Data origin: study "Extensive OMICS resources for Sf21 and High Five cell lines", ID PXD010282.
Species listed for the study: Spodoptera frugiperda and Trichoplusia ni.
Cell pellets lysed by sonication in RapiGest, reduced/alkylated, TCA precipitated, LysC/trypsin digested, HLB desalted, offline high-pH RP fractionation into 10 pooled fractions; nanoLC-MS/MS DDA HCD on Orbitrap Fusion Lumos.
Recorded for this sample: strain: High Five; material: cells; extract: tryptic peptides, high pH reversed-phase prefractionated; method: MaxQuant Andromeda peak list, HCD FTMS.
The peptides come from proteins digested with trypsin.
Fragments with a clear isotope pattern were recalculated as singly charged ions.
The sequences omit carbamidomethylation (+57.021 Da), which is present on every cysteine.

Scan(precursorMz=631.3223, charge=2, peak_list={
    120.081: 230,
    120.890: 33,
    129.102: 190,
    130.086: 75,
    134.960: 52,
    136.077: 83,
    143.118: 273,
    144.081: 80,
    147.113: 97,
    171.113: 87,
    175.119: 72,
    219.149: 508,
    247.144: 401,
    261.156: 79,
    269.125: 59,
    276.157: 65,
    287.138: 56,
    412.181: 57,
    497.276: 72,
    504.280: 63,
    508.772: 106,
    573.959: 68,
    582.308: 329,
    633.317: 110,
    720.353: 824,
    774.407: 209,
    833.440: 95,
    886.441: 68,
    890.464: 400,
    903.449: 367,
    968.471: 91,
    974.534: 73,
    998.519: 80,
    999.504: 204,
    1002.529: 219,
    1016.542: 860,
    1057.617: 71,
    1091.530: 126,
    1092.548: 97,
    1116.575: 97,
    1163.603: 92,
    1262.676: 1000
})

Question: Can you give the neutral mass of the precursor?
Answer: 1260.630 Da, i.e. (m/z − 1.00728) × 2.

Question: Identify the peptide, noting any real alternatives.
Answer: GISNGISESLER (99%)

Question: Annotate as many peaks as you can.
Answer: 175.12 y1, 504.28 y4, 633.32 y5, 720.35 y6, 833.44 y7, 890.46 y8, 1091.53 y10, 171.11 b2, 287.14 y2-NH3, 412.18 b5-NH3, 143.12 a2

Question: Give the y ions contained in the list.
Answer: y1, y4, y5, y6, y7, y8 and y10.

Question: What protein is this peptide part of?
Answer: Probable Ras GTPase-activating protein isoform X1 (LOC113494474, A0A7E5VK27, Trichoplusia ni), residues 1115 to 1126.